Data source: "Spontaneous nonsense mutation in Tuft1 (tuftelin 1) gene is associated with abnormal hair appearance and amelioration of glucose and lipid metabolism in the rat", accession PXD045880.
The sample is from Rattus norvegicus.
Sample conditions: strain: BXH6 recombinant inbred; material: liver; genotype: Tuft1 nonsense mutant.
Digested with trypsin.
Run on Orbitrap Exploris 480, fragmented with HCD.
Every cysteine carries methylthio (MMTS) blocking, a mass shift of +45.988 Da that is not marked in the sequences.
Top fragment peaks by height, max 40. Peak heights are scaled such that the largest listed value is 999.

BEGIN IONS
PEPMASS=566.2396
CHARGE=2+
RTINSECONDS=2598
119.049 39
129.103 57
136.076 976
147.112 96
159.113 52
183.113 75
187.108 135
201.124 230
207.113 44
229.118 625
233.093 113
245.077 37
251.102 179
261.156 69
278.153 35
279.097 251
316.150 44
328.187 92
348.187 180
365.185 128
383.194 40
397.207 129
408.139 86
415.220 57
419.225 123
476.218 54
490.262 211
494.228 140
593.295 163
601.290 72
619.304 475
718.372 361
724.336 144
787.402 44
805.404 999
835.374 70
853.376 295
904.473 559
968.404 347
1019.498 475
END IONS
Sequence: YDEMVESMK 99%
Error: +2.0 ppm
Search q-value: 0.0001
Taxon: Rattus norvegicus
Stretches of unproven order: none
Matched peaks: 129.103 (y_1-H2O) | 136.076 (imm. Y) | 147.112 (y_1) | 251.102 (a_2) | 278.153 (y_2) | 279.097 (b_2) | 316.150 (int VES) | 365.185 (y_3) | 408.139 (b_3) | 476.218 (y_4-H2O) | 494.228 (y_4) | 593.295 (y_5) | 724.336 (y_6) | 835.374 (y_7-H2O) | 853.376 (y_7) | 968.404 (y_8)
Apparently also in the isolation window: IDVSVEAASGGK (2+), giving 229.118 (b_2) | 261.156 (y_3) | 328.187 (b_3) | 348.187 (y_4) | 415.220 (b_4) | 419.225 (y_5) | 490.262 (y_6) | 619.304 (y_7) | 718.372 (y_8) | 805.404 (y_9) | 904.473 (y_10) | 1019.498 (y_11)